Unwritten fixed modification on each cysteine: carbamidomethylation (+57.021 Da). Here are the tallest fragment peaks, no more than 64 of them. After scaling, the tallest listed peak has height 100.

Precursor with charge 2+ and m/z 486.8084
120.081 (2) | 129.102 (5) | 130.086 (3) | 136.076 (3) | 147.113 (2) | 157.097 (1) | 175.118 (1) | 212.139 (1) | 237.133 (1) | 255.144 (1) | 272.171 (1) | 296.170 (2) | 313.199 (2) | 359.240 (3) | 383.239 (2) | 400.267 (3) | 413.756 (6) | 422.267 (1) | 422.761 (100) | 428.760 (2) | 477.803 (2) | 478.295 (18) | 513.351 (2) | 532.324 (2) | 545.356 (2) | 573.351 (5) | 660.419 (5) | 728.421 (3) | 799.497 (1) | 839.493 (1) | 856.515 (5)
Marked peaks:
* 175.118 = y1
* 400.267 = y3
* 660.419 = y5
* 157.097 = b1
* 313.199 = b2
* 573.351 = b4
* 383.239 = y3-NH3
* 799.497 = y6-NH3
* 296.170 = b2-NH3
* 129.102 = a1
* 545.356 = a4
* 477.803 = p-H2O^2+
* 478.295 = p-NH3^2+
* 120.081 = imm(F)
Putative IDs:
- [Carbamyl]-IRLFPKR - 85%
- something else - 15%
Formula: C45H77N15O9; Theoretical neutral mass: 971.6029 Da; Error: -0.6 ppm; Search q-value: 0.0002; Species: Trichoplusia ni

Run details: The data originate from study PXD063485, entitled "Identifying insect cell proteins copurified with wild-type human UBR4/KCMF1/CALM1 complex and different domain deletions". The sample was taken from Trichoplusia ni. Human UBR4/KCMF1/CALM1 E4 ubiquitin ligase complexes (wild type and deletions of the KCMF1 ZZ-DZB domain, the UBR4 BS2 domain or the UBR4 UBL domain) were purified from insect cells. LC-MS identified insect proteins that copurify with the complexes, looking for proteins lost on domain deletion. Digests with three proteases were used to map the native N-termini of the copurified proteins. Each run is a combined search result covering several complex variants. Sample details: strain: High Five cells; material: purified recombinant human UBR4/KCMF1/CALM1 complex with copurified insect proteins; extract: HisTrap affinity and size-exclusion purification. Proteolysis: trypsin. Spectra were recorded on Orbitrap Exploris 480 using HCD fragmentation.